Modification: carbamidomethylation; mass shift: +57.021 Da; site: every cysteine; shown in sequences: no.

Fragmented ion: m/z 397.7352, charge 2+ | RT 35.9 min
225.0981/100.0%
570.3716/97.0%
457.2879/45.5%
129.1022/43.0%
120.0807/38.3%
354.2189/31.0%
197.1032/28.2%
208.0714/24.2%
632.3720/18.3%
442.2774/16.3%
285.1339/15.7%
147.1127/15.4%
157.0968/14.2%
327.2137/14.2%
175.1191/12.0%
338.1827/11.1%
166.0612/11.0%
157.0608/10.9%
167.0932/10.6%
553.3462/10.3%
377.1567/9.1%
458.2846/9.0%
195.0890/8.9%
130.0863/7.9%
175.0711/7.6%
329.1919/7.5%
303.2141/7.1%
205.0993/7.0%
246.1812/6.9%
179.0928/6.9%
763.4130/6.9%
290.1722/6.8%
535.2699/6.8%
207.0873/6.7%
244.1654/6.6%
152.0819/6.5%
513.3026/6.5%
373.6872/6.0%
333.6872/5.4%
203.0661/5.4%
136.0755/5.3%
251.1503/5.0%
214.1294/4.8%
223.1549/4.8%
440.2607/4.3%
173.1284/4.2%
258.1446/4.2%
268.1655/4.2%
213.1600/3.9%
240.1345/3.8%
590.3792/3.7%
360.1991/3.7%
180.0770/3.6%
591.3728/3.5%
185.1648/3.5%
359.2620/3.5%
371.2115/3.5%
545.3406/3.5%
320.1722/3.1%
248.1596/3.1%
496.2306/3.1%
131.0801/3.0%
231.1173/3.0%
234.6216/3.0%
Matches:
- SHLGRPK (98%)
PTMs: none | Precursor mass error: -0.0 ppm | Bonds covered: 5 of 6 | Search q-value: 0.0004 | Protein match: Phosphoglycerate kinase (pgk, H9UA74) | Location: 58-64 | Termini: one end was not made by the enzyme
Assignments: 129.1022 [y1-H2O] | 130.0863 [y1-NH3] | 147.1127 [y1] | 197.1032 [a2] | 207.0873 [b2-H2O] | 214.1294 [internal GR] | 223.1549 [internal HL-CO] | 225.0981 [b2] | 244.1654 [y2] | 251.1503 [internal HL] | 320.1722 [b3-H2O] | 327.2137 [internal LGR] | 338.1827 [b3] | 354.2189 [y6^2] | 440.2607 [y4-NH3] | 457.2879 [y4] | 553.3462 [y5-NH3] | 570.3716 [y5]

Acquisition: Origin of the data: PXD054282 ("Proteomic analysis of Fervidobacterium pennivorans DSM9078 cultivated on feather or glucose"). Sample origin: Fervidobacterium pennivorans DSM 9078. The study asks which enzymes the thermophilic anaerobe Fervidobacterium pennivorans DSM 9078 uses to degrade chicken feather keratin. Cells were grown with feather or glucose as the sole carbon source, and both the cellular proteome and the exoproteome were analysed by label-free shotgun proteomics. Recorded for this sample: strain: DSM 9078; genome: CP003260. Enzyme used for proteolysis: trypsin. Spectrometer: Orbitrap Exploris 480.